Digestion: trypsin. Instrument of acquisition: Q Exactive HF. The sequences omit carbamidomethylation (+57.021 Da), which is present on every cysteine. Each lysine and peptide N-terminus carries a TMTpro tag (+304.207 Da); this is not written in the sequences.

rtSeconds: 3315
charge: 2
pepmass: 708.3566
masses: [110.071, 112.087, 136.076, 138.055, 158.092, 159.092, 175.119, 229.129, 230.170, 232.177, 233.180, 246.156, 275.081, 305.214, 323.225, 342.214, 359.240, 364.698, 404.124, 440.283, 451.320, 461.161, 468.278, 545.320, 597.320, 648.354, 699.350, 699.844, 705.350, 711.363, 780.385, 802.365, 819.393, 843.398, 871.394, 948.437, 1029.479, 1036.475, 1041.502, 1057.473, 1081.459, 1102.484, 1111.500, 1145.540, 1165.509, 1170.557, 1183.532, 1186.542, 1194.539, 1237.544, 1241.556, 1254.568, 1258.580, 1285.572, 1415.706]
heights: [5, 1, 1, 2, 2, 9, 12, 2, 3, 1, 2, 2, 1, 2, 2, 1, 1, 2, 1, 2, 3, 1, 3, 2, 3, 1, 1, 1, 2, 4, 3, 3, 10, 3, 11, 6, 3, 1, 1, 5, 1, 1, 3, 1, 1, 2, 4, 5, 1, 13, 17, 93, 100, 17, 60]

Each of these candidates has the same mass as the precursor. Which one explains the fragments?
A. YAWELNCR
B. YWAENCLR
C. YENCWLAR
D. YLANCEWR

Best fit: C
Series b and y, matched ions: 3 for A, 3 for B, 13 for C and 3 for D.

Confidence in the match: 99%
What each peak is: R-NH3 immonium 112.087, Y immonium 136.076, y1-NH3 158.092, W immonium 159.092, y1 175.119, y2-NH3 229.129, y2 246.156, whole tag 305.214, y3-NH3 342.214, y3 359.240, a1 440.283, b1 468.278, y4 545.320, b2 597.320, precursor-H2O++ 699.350, precursor-NH3++ 699.844, y5 705.350, b3 711.363, y6-NH3 802.365, y6 819.393, a4 843.398, b4 871.394, y7 948.437, a5 1029.479, b5 1057.473, b6 1170.557, precursor 1415.706